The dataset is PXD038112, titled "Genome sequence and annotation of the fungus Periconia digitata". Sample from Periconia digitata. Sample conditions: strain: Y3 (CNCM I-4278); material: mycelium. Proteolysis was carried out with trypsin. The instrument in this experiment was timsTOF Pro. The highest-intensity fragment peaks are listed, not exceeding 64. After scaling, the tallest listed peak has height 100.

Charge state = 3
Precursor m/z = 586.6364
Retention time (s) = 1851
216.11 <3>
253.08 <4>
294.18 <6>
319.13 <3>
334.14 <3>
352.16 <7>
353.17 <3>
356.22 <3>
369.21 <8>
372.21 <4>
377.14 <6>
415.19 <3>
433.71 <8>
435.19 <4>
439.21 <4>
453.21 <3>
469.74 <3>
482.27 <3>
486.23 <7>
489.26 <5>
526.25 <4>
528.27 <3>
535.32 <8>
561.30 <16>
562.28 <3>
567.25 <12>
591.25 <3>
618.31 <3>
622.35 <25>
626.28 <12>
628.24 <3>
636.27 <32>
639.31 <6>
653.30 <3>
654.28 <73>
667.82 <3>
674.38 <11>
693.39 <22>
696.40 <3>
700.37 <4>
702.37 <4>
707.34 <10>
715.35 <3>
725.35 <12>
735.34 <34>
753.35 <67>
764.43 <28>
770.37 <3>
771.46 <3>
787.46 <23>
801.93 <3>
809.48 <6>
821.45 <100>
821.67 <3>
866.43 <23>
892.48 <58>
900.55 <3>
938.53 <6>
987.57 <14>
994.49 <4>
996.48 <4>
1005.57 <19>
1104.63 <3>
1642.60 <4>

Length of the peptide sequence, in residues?
18 residues long.

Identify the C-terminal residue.
K, that is, lysine.

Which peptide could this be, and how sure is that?
HDVTNSVLAGAASGAIFK (near certain)

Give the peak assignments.
294.18 y2, 319.13 b6-17^2, 352.16 b3, 433.71 b8^2, 435.19 b4-18, 453.21 b4, 535.32 y5, 567.25 b5, 622.35 y6, 626.28 a6, 636.27 b6-18, 654.28 b6, 667.82 b15-17^2, 693.39 y7, 725.35 a7, 735.34 b7-18, 753.35 b7, 764.43 y8, 801.93 y17-18^2, 821.45 y9, 866.43 b8, 892.48 y10, 987.57 y11-18, 994.49 b10, 1005.57 y11, 1104.63 y12

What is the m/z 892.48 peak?
m/z 892.48 is assigned as y10, that is, the last 10 residues (AGAASGAIFK), charge 1+.

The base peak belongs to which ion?
The peak at m/z 821.45 is y9: the last 9 residues (GAASGAIFK), charge 1+.

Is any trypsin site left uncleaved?
No.

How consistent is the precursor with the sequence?
Calculation gives m/z 586.6442, hence an error of -13.3 ppm.